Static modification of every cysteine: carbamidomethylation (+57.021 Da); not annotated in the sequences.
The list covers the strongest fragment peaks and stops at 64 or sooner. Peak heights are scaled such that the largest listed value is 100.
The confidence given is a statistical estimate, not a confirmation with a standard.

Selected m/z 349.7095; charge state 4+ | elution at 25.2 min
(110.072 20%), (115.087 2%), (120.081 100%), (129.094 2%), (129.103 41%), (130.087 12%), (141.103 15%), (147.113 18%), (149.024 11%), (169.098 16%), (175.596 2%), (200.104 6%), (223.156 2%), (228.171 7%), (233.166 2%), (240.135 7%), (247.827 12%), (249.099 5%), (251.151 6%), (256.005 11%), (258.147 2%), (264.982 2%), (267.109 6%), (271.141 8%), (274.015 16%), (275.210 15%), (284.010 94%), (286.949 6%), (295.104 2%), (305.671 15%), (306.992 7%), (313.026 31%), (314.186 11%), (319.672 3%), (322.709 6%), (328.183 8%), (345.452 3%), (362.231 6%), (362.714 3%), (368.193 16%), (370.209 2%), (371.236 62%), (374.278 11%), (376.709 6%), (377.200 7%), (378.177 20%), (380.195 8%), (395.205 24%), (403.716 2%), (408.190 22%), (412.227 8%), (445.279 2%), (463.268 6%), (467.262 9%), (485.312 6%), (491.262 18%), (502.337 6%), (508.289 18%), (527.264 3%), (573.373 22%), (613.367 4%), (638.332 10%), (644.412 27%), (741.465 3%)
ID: KEHLFPAAQVKK
Match confidence: confident, 99%
PTMs: none; Elemental formula: C65H106N18O16; Monoisotopic mass: 1394.8034 Da; Mass error: +3.9 ppm; Share of listed intensity explained: 69%; Bonds covered: 10 of 11; Protein match: Short-chain specific acyl-CoA dehydrogenase, mitochondrial (ACADS, P16219); Protein positions: 62-73; Organism: Homo sapiens; Stretches of unproven order: K1-E2
Peak annotations:
H immonium	110.072
F immonium	120.081
y1-H2O	129.103
y1-NH3	130.087
int(PA-CO)	141.103
y1	147.113
int(PA)	169.098
int(AQ)	200.104
int(HL-CO)	223.156
int(VK)	228.171
b2-H2O	240.135
y7+++	247.827
int(EH-H2O)	249.099
int(HL)	251.151
b2	258.147
int(EH)	267.109
int(AAQ)	271.141
y2	275.210
b5-NH3++	319.672
y6++	322.709
b5++	328.183
parent-NH3++++	345.452
b6-NH3++	368.193
int(AAQV)	370.209
y7++	371.236
y3	374.278
b6++	376.709
b3-NH3	378.177
int(EHL)	380.195
b3	395.205
b7-NH3++	403.716
b7++	412.227
int(PAAQV)	467.262
y4-NH3	485.312
b4-NH3	491.262
y4	502.337
b4	508.289
int(EHLF)	527.264
y5	573.373
b5-NH3	638.332
y6	644.412
y7	741.465

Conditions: Sample from Homo sapiens. How were the ions fragmented? By HCD.